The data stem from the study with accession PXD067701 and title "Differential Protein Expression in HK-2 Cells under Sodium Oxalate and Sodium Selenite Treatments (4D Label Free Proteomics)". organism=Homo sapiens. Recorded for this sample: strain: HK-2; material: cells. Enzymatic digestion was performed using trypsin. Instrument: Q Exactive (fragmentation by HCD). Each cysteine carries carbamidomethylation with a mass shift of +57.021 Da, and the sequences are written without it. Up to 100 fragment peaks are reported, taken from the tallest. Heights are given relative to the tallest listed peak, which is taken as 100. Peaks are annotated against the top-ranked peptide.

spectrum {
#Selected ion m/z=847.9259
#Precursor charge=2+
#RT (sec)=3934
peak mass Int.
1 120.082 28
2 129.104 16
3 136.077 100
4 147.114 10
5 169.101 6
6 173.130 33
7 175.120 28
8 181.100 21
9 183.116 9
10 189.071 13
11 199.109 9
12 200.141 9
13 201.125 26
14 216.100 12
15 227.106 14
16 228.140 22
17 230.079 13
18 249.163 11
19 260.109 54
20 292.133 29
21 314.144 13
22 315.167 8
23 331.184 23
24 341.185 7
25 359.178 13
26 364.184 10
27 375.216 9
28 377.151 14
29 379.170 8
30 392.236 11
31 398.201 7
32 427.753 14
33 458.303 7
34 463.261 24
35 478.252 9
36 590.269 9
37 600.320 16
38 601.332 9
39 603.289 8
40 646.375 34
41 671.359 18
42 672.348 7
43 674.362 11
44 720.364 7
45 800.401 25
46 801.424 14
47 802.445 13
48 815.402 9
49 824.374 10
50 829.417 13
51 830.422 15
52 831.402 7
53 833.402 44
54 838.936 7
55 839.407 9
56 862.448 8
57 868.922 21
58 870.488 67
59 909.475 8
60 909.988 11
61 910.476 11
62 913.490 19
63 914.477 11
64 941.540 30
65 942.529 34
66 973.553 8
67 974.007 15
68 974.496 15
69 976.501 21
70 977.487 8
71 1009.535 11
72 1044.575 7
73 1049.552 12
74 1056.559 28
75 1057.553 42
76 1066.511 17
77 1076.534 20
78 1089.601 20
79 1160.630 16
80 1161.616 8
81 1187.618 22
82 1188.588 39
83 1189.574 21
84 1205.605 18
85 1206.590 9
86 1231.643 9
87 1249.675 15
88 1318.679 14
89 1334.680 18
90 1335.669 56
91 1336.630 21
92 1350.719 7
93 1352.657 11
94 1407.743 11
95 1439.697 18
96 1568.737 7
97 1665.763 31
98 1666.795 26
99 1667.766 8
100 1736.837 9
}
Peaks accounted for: 175.12 y(1) +R; 601.33 y(5); 862.45 y(7) +NF; 976.50 y(8) +N; 1089.60 y(9) +L; 1160.63 y(10) +A; 1231.64 y(11) +A; 1318.68 y(12) +S; 230.08 b(2) +ND; 377.15 b(3) +F; 839.41 precursor-NH3++; 120.08 F immonium
Best hit: NDFSAALNNFQAVQR
Certainty: good, 90%
Not ruled out: -
Elemental formula: C73H111N23O24
Calculated monoisotopic mass: 1693.8172 Da
Explained intensity: 11%
Bond coverage: 9 of 14
Protein's organism: Homo sapiens
Measured neutral mass: 1693.837 Da
Cleavage: one end was not made by the enzyme